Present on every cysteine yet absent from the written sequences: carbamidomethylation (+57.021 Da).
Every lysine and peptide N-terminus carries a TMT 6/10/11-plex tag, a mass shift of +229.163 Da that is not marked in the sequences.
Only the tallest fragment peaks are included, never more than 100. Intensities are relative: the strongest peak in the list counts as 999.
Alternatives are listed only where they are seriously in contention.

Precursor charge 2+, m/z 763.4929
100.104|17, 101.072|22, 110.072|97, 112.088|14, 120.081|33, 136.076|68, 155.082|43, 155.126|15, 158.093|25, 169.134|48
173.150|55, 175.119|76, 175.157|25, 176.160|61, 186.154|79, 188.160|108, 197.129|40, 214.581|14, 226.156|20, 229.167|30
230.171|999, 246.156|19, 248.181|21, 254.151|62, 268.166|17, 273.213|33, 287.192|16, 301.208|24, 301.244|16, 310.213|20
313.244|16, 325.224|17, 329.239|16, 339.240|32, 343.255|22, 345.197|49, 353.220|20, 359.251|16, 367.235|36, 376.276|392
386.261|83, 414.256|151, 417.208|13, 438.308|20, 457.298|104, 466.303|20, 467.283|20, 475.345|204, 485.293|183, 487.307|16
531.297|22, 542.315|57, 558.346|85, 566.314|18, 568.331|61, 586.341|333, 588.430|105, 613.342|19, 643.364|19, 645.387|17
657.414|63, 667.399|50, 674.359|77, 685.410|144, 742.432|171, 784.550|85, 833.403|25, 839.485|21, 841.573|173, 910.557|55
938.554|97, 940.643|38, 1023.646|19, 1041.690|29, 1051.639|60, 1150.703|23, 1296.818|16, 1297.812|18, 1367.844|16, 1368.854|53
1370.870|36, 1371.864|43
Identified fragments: 155.08 (int. GP) | 169.13 (int. PV-CO) | 197.13 (int. PV) | 230.17 (intact tag) | 254.15 (int. VGP) | 310.21 (int. PVI) | 353.22 (int. VGPV) | 359.25 (y1-NH3) | 367.24 (int. GPVI) | 376.28 (y1) | 386.26 (a2) | 414.26 (b2) | 457.30 (a3) | 467.28 (b3-H2O) | 475.35 (y2) | 485.29 (b3) | 558.35 (a4) | 568.33 (b4-H2O) | 586.34 (b4) | 588.43 (y3) | 657.41 (a5) | 667.40 (b5-H2O) | 685.41 (b5) | 742.43 (b6) | 784.55 (y5) | 839.49 (b7) | 841.57 (y6) | 910.56 (a8) | 938.55 (b8) | 940.64 (y7) | 1023.65 (a9) | 1041.69 (y8) | 1051.64 (b9) | 1150.70 (b10)
Rank 1: PSATVGPVIVK
Assignment confidence: 99%
Monoisotopic mass: 1524.9645 Da | Bond coverage: 9 of 10 | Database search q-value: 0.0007 | Taxon: Mus musculus | Order not fixed by the main ion series: P1-S2

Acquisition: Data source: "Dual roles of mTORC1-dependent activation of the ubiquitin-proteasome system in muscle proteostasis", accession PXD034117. The sample was prepared from Mus musculus. Sample conditions: material: skeletal muscle. Digestion: trypsin. Mass spectrometer used: Q Exactive HF.